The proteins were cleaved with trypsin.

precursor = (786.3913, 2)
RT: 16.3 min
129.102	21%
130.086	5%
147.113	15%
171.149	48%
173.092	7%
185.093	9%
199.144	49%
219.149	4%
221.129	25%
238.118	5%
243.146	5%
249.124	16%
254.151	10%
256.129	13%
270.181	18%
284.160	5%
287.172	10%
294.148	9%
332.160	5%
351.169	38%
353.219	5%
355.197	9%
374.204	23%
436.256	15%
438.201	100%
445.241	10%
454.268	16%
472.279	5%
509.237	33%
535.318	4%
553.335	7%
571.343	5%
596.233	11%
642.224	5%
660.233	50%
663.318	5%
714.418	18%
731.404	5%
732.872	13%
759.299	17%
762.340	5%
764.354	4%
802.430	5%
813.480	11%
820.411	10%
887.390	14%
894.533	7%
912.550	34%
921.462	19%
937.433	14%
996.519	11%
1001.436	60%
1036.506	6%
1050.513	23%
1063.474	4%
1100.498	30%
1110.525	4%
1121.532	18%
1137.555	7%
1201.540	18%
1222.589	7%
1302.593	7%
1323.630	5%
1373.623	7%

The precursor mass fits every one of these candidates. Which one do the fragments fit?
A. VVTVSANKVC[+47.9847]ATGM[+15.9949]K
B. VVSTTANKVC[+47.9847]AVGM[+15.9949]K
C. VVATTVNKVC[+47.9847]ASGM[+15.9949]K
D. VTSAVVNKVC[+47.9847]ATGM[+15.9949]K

Choice C, VVATTVNKVC[+47.9847]ASGM[+15.9949]K. Matched b and y ions stand at 5 for A, 5 for B, 19 for C and 3 for D.

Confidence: 90%
Fragment annotation: y1-H2O 129.10; y1-NH3 130.09; y1 147.11; a2 171.15; AT internal 173.09; b2 199.14; NK internal 243.15; b3 270.18; y3-CH4SO 287.17; y2 294.15; y3 351.17; b4-H2O 353.22; y4-CH4SO 374.20; y4 438.20; y5-CH4SO 445.24; b5-H2O 454.27; b5 472.28; y5 509.24; b6-H2O 553.34; b6 571.34; y6-CH4SO 596.23; y6-H2O 642.22; y6 660.23; y7 759.30; b8 813.48; y8 887.39; b9-H2O 894.53; b9 912.55; y9-CH4SO 937.43; y9 1001.44; y10-CH4SO 1036.51; y10 1100.50; y11-CH4SO 1137.56; y11 1201.54; y12 1302.59; y13 1373.62